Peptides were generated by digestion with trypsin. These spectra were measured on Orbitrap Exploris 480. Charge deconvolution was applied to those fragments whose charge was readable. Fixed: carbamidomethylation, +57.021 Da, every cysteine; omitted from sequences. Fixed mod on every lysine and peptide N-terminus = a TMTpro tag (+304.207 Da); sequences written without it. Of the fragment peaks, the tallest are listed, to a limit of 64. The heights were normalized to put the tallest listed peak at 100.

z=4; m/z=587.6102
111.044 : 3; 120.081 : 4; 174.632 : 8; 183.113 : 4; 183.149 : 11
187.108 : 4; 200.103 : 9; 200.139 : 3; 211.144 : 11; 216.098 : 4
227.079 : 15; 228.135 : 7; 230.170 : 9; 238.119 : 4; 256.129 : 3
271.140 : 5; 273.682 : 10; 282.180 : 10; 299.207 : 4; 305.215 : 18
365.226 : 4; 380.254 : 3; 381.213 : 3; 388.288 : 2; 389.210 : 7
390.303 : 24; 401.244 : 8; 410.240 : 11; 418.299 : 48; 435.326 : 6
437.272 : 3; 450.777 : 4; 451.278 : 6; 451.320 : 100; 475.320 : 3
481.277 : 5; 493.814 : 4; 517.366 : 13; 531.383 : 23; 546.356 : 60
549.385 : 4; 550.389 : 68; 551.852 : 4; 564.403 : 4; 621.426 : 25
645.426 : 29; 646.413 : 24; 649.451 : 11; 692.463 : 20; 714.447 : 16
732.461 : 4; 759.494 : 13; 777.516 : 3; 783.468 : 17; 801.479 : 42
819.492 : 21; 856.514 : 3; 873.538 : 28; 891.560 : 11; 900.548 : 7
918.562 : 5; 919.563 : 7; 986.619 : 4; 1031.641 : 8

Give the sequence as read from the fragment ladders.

The neutral mass calculated from the precursor m/z 587.6102 and charge 4+ is 2346.412 Da.

y series read C-terminus first; origin at water plus a proton (19.018):
y1 451.320: +432.302 = K(+304.21)
y2 550.389: +99.069 = V
y3 621.426: +71.037 = A
y4 692.463: +71.037 = A
y6 891.560: +199.097 = possibly A + Q (order not shown)
Whole peptide (MH+) minus the last y ion: 1455.86 = a gap that this step does not resolve

Beginning at a proton (1.007), read the b ions from the N-terminus:
b1 418.299: +417.292 = L/I with the terminal +304.21
b2 546.356: +128.057 = Q
b3 645.426: +99.070 = V
b4 732.461: +87.035 = S
b5 819.492: +87.031 = S
b6 918.562: +99.070 = V
b7 1031.641: +113.079 = L/I

Across the two ladders, b 1031.641 to the complement of y 891.560: 425.23 = a gap that this step does not resolve

Partial sequence: LQVSSVL[425.23][199.097]AAVK. Any L could be I.

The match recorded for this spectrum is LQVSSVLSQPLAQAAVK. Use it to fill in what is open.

- SQPL: calculated 425.227, observed 425.23
- AQ: calculated 199.096, observed 199.097
The peptide's calculated mass is 2346.413 Da.

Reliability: 99%
Peak annotations:
y1 451.320
y2 550.389
y3 621.426
y4 692.463
y6 891.560
b1 418.299
b2 546.356
b3 645.426
b4 732.461
b5 819.492
b6 918.562
b7 1031.641
b4-H2O 714.447
b5-H2O 801.479
b6-H2O 900.548
a1 390.303
int(PL-CO) 183.149
int(VS) 187.108
int(AQ) 200.103
int(QV-CO) 200.139
int(PL) 211.144
int(SQ) 216.098
int(QV) 228.135
int(AQA) 271.140
int(PLA) 282.180
int(QPLA) 410.240
int(PLAQA) 481.277
intact tag 305.215